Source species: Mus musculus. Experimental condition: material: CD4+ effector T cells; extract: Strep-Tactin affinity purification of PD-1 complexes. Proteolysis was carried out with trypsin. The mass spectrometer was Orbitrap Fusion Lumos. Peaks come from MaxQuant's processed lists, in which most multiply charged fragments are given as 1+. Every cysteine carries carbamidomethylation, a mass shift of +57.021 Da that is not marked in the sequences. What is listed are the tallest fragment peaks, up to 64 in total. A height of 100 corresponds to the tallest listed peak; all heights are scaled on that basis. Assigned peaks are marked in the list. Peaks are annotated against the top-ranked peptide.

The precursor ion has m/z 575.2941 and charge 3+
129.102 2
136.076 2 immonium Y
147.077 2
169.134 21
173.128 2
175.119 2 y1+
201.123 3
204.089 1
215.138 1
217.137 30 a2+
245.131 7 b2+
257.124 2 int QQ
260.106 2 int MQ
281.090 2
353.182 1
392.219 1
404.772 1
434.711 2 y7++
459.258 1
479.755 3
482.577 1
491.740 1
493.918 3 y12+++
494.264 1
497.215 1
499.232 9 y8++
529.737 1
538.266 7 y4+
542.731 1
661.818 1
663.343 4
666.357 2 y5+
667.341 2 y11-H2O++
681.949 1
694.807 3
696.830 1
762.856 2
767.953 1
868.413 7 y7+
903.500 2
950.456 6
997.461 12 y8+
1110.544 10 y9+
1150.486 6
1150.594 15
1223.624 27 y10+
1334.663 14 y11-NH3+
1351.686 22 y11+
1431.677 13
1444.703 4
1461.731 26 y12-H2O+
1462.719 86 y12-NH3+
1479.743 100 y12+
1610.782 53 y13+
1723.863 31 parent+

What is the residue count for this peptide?
It contains 14 residues.

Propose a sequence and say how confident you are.
LMQQLLESDKYAER 99%